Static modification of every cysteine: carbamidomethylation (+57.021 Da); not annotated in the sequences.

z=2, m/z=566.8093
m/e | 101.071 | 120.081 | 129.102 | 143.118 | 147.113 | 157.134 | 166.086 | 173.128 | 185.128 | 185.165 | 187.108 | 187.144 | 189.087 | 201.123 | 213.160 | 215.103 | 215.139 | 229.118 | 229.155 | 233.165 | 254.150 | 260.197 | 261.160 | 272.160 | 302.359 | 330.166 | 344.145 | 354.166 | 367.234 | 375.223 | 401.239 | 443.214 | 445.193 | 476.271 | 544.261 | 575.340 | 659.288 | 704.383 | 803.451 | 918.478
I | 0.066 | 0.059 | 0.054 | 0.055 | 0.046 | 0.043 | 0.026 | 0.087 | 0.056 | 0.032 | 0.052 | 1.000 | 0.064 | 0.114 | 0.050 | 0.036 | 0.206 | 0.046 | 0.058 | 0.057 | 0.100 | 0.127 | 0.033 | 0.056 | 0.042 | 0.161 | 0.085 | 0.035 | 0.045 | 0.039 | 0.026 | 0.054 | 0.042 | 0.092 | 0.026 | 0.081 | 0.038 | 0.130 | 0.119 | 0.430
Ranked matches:
1) TLDVEVTDIK: 0.99
Chemical formula: C49H85N11O19
Calculated monoisotopic mass: 1131.6023 Da
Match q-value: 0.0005
Order taken from the database: T1-L2
Fragment matches:
a2 187.14
y8 918.48
b2 215.14
b3 330.17
y6 704.38
y2 260.20
y7 803.45
VT internal 201.12
y4 476.27
VT-CO internal 173.13
DVE internal 344.15
y5 575.34
DVEV internal 443.21
y1-H2O 129.10
DV-CO internal 187.11
LD internal 229.12
y1 147.11
EVTD internal 445.19
y3 375.22
DV internal 215.10

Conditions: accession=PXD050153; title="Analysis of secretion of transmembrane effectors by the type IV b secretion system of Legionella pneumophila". This sample is of Legionella pneumophila origin. For digestion, trypsin was used. The instrument was Q Exactive, and the fragmentation method was HCD.